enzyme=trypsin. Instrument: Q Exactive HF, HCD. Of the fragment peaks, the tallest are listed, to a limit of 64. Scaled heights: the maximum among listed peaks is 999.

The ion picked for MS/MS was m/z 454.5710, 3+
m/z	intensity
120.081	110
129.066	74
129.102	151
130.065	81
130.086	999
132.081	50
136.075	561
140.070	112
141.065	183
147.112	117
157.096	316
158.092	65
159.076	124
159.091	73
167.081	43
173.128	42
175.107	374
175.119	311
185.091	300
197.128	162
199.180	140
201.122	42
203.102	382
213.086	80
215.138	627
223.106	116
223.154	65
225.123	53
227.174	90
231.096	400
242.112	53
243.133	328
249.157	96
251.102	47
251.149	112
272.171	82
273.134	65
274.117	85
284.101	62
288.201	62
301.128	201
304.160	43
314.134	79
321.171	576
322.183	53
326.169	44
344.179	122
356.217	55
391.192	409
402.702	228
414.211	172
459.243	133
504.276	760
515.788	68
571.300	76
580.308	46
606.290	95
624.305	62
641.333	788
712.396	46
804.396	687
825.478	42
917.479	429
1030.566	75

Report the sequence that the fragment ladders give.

Precursor m/z 454.5710, charge 3+, neutral mass 1360.691 Da.

y series | from C-terminus | start H2O + H+ (19.018):
y1 175.119: +156.101 = R
y2 304.160: +129.041 = E
y3 391.192: +87.032 = S
y4 504.276: +113.084 = L/I
y5 641.333: +137.057 = H
y6 804.396: +163.063 = Y
y7 917.479: +113.083 = L/I
y8 1030.566: +113.087 = L/I
Interval from the last y ion to the full peptide (MH+): 331.13 = a gap that this step does not resolve

What the steps support is [331.13]LLYHLSER; they leave the rest open. Any L could be I.

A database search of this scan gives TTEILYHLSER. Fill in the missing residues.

331.13 Da is TTE, whose residues add up to 331.138.
Peptide mass: 1360.699 Da (calculated).

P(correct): 99%
Peaks accounted for:
ion	m/z
imm(Y)	136.08
y_1-NH3	158.09
internal LS-CO	173.13
a_2	175.11
y_1	175.12
b_2-H2O	185.09
internal IL-CO	199.18
internal LS	201.12
b_2	203.10
internal TE-H2O	213.09
internal EI-CO	215.14
internal HL-CO	223.15
internal EI-H2O	225.12
internal IL	227.17
internal TE	231.10
internal EI	243.13
internal HL	251.15
internal YH-CO	273.13
internal YH	301.13
y_2	304.16
b_3-H2O	314.13
y_5^2+	321.17
internal TEI-H2O	326.17
internal TEI	344.18
internal EIL	356.22
y_3	391.19
y_6^2+	402.70
internal LYH	414.21
y_7^2+	459.24
y_4	504.28
y_8^2+	515.79
y_9-H2O^2+	571.30
y_9^2+	580.31
y_5-NH3	624.31
y_5	641.33
y_6	804.40
y_7	917.48
y_8	1030.57